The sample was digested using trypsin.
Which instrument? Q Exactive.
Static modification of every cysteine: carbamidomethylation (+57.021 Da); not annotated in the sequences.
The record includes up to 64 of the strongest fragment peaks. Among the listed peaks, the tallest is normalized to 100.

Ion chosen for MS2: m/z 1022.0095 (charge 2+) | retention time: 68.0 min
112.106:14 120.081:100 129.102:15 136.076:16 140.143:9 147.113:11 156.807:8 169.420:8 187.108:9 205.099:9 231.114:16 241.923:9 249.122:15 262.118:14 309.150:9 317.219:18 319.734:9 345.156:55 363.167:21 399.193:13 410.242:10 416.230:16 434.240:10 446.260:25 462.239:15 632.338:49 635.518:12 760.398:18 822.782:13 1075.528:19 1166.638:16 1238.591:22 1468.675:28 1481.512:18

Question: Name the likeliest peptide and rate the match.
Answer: GGFTVLTEYSVEGAWEGLK (very strong, 99%)

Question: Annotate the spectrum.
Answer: 147.113: y1 +K; 317.219: y3 +GL; 446.260: y4 +E; 632.338: y5 +W; 760.398: y7 +GA; 1075.528: y10 +SVE; 1238.591: y11 +Y; 1468.675: y13 +TE; 262.118: b3 +GGF; 363.167: b4 +T; 462.239: b5 +V; 129.102: y1-H2O; 345.156: b4-H2O; 434.240: a5; 187.108: int(SV); 205.099: int(GF); 231.114: int(FT-H2O); 249.122: int(FT); 120.081: imm. F; 136.076: imm. Y